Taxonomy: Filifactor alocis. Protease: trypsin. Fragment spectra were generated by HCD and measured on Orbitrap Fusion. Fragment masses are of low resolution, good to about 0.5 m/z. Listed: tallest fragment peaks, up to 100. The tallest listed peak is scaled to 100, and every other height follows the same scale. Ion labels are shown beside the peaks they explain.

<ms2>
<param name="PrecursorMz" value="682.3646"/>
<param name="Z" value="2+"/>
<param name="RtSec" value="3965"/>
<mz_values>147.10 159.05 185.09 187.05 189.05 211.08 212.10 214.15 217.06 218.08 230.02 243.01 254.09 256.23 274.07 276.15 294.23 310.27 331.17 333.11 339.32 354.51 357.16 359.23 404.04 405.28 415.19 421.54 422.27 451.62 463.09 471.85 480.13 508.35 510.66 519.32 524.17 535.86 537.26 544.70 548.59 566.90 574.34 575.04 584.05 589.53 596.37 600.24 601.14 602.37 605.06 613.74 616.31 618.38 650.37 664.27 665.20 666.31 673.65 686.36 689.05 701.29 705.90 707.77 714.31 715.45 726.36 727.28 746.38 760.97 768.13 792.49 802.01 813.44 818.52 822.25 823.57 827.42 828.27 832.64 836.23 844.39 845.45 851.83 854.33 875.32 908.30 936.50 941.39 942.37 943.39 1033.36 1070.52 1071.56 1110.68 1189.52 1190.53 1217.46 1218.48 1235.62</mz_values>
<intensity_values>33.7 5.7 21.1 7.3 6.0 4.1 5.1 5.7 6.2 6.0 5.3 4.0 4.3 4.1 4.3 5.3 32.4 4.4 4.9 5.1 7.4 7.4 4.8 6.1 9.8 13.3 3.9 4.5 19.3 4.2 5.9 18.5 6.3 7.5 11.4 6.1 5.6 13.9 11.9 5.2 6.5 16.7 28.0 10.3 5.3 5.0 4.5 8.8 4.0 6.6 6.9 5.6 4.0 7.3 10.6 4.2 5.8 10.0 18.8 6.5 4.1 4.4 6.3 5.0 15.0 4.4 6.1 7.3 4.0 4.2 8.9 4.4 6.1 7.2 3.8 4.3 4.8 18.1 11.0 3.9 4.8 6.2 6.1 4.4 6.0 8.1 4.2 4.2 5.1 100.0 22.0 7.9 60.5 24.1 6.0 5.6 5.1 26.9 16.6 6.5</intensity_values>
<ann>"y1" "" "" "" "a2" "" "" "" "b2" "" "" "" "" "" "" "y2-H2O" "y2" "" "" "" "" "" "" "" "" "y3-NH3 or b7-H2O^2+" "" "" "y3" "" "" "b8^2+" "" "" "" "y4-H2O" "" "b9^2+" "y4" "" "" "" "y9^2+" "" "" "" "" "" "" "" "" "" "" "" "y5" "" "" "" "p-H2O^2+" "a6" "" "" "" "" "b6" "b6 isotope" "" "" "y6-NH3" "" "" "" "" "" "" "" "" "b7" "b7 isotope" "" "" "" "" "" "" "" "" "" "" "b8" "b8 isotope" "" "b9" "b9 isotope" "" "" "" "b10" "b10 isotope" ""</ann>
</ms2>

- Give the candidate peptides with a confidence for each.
  1) SEVRELLDQFK, probability 0.99